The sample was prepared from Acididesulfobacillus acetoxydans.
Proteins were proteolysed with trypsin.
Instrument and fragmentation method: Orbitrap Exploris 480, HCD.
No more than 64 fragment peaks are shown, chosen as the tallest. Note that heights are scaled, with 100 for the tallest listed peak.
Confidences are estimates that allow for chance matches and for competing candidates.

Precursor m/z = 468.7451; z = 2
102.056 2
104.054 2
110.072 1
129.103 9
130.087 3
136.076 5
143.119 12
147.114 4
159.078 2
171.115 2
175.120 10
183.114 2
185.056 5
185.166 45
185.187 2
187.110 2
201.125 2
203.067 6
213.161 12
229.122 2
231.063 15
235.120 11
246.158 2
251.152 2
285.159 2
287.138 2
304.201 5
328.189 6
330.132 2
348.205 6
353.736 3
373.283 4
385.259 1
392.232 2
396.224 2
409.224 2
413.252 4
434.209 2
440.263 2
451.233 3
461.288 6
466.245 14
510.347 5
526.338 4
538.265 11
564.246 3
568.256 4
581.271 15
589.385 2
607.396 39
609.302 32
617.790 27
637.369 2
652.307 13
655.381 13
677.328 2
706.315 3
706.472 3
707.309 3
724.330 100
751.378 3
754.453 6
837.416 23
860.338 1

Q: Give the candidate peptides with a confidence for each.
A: VLDASFER (99%)

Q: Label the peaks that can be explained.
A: [(102.056, "Imm-E"), (159.078, "int. AS"), (175.120, "y1"), (185.166, "a2"), (201.125, "int. LD-28"), (213.161, "b2"), (229.122, "int. LD"), (287.138, "y2-17"), (328.189, "b3"), (434.209, "y3-17"), (451.233, "y3"), (538.265, "y4"), (609.302, "y5"), (706.315, "y6-18"), (707.309, "y6-17"), (724.330, "y6"), (837.416, "y7")]
Probably mixed in: KGQVLEVADGYAR, 3+, precursor 469.25. Ions: y2 246.158, y3 409.224, b4 413.252, y4 466.245, b5 526.338, y5 581.271, y6 652.307, b6 655.381, y7 751.378, b7 754.453